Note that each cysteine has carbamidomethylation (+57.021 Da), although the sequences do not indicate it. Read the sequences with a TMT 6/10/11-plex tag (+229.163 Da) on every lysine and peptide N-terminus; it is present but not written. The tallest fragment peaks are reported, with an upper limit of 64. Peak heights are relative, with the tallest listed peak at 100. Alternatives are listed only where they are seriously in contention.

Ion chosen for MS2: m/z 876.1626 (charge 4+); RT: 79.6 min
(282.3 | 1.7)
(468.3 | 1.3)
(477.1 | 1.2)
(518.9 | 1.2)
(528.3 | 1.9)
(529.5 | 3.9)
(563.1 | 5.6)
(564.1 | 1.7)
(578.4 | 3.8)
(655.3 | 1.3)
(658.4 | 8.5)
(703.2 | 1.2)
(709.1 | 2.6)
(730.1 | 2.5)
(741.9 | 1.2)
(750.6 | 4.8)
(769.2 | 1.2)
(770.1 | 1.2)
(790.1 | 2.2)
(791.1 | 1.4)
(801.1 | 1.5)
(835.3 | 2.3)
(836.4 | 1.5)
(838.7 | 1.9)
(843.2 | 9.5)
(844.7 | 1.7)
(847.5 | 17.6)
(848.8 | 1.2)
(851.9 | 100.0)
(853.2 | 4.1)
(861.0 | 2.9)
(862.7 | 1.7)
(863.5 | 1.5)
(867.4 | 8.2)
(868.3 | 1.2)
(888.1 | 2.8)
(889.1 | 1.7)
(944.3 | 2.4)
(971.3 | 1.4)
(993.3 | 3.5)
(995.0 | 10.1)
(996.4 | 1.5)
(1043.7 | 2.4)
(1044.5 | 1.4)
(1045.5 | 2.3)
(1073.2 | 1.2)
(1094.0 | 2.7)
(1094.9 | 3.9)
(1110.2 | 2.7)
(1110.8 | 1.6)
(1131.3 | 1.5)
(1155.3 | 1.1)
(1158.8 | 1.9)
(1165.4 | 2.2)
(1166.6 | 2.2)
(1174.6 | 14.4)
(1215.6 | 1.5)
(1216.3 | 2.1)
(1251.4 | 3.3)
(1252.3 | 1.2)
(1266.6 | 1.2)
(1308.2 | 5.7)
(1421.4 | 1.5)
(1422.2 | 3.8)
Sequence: YYVNTTTNETTWERPSSSPGISAS[Phospho]PGPHR
Estimated probability: 95%
Calculated monoisotopic mass: 3500.6201 Da
Error: +0.3 ppm
Share of listed intensity explained: 56%
Cleavages seen: 8 of 28
Stretches of unproven order: Y1-E9, W12-E13, P15-S18, P19-I21, S22-A23, P25-R29
Interpreted peaks:
- y5, 563.1
- y5 13C, 564.1
- y11(2+), 578.4
- b9(2+), 658.4
- y6, 730.1
- y8-H3PO4, 790.1
- y8-H3PO4 13C, 791.1
- y16(2+), 835.3
- b12-H2O(2+), 843.2
- p-H3PO4(4+), 851.9
- b5-NH3, 853.2
- y8, 888.1
- y8 13C, 889.1
- y18(2+), 993.3
- b14(2+), 995.0
- y20(2+), 1094.0
- y22-H3PO4(2+), 1166.6

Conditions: The specimen is from Mus musculus. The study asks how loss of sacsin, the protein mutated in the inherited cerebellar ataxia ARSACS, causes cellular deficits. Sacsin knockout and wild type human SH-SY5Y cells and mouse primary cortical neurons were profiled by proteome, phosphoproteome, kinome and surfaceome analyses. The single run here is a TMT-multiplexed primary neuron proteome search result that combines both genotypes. Proteolysis was carried out with trypsin. Ion dissociation was performed by CID. Low-resolution MS/MS; allow 0.5 m/z on fragment masses.